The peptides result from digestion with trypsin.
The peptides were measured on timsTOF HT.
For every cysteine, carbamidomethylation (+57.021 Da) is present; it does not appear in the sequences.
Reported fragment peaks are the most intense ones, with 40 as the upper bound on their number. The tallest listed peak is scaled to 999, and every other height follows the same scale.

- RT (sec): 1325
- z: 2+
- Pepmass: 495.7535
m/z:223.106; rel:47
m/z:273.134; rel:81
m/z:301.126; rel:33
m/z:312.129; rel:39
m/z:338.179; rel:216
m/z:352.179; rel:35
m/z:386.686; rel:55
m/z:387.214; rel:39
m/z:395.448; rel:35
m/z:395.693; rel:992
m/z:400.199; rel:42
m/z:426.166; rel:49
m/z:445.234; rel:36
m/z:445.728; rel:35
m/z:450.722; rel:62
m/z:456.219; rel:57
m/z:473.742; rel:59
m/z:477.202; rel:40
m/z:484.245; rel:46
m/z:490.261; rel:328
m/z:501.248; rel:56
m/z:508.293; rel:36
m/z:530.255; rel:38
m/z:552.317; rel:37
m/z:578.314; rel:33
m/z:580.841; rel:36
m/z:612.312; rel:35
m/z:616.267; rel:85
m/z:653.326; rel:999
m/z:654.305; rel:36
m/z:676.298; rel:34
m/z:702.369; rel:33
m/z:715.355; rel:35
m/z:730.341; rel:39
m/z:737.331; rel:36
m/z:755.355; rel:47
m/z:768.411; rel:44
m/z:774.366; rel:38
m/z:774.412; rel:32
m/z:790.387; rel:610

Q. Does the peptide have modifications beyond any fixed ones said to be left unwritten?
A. No reportable modification.

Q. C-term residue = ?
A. Residue: arginine (R).

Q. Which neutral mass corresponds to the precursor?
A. The expression (m/z − 1.00728) × 2 evaluates to 989.492 Da.

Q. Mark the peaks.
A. 490.261 y4 | 653.326 y5 | 790.387 y6 | 395.693 y6^2 | 445.234 y7^2 | 338.179 b3 | 501.248 b4 | 386.686 y6-H2O^2 | 400.199 internal-VHY

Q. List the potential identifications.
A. TVHYSLDR
Estimated confidence: firm

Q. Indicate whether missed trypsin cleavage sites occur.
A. No missed sites.

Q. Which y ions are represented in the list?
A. y4, y5, y6 and y7.